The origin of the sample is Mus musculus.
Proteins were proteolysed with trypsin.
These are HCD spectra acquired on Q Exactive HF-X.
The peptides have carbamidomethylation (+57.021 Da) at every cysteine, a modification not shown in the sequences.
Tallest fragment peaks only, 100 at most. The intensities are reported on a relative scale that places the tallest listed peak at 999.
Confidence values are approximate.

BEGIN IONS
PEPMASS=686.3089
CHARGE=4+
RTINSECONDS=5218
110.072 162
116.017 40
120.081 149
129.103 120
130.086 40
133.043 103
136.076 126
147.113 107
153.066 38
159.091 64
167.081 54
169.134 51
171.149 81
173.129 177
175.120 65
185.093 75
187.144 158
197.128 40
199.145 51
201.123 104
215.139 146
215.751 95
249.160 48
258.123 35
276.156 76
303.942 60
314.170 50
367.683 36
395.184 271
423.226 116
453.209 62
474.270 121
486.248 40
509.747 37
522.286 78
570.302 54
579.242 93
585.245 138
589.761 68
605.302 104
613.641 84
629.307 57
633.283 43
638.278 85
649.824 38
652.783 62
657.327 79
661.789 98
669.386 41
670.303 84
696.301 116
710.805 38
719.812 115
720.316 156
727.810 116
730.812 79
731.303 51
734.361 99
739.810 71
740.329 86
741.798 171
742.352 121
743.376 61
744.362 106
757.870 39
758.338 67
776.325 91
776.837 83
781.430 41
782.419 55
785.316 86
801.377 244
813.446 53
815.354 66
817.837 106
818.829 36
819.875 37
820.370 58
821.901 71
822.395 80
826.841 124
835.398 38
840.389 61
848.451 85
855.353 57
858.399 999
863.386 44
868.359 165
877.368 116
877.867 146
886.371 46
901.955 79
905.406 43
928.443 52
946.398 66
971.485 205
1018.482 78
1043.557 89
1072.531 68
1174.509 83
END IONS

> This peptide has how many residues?
Length: 24 residues.

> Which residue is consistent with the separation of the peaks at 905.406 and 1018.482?
The gap equals 113.076 and corresponds to leucine or isoleucine (L/I), which has a residue mass of 113.084.

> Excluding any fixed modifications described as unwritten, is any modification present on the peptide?
No, none.

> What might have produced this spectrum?
1. AWHPEHFLCSGCSTTLGGSSFFEK (prob. 99%)

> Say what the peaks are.
110.07: immonium H
120.08: immonium F
129.10: y1-H2O
130.09: y1-NH3
133.04: immonium C(cam)
147.11: y1
159.09: immonium W
187.14: internal TL-CO
197.13: internal TL-H2O
215.14: internal TL
258.12: b2
276.16: y2
395.18: b3
423.23: y3
453.21: b7++
486.25: y9++
509.75: b8++
570.30: y4
589.76: b9++
633.28: b10++
652.78: b11-H2O++
657.33: y5
661.79: b11++
730.81: y14-NH3++
740.33: b6-H2O
741.80: b12++
744.36: y6
758.34: b6
776.33: b13-H2O++
785.32: b13++
801.38: y7
826.84: b14-H2O++
840.39: y8-H2O
858.40: y8
877.37: b15-H2O++
877.87: b15-H2O++ M+1
886.37: b15++
905.41: b7
971.49: y9
1018.48: b8
1072.53: y10
1174.51: y21++

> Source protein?
Transforming growth factor beta-1-induced transcript 1 protein (Tgfb1i1, Q62219), residues 246 to 269.

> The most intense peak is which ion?
m/z 858.399 is due to y8, that is, the last 8 residues (GGSSFFEK), charge 1+.

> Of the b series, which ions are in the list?
b2, b3, b6, b7, b8, b9, b10, b11, b12, b13 and b15.

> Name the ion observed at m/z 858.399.
At m/z 858.399: y8, corresponding to the last 8 residues (GGSSFFEK), charge 1+.